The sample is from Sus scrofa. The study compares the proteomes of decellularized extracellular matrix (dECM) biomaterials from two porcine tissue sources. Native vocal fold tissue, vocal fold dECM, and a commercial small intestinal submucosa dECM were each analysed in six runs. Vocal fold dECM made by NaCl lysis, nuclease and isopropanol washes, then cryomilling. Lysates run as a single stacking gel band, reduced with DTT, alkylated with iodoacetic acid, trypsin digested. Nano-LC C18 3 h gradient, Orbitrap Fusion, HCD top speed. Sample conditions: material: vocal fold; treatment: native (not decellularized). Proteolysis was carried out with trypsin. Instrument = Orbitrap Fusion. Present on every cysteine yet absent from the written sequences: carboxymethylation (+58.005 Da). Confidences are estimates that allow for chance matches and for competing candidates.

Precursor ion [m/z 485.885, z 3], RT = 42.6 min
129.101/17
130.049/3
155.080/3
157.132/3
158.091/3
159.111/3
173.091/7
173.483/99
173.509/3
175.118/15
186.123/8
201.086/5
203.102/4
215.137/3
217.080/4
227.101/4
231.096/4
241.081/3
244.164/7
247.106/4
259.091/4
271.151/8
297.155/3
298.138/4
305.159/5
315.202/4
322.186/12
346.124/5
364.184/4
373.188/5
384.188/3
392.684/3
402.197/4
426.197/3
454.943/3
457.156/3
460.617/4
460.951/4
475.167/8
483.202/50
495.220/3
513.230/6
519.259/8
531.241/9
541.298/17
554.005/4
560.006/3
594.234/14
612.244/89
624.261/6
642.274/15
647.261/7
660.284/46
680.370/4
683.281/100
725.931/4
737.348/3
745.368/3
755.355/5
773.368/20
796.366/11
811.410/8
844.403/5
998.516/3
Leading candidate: GKSEEELAECFR, probability 0.99
Theoretical neutral mass: 1454.6348 Da
Observed mass: 1454.633 Da
Assigned peaks: y5 683.281, y4 612.244, y3 483.202, b6 660.284, b7 773.368, y1 175.118, b6-H2O 642.274, y4-H2O 594.234, y2 322.186, y6 796.366, b5 531.241, int(SEEE) 475.167, b2 186.123, int(AE-CO) 173.091, b5-H2O 513.230, b7-H2O 755.355, int(AE) 201.086, int(SEE) 346.124, y2-NH3 305.159, b8 844.403, int(EE-CO) 231.096, int(SE) 217.080, b4 402.197, int(EE) 259.091, int(EE-H2O) 241.081, b4-H2O 384.188, y1-NH3 158.091, a7 745.368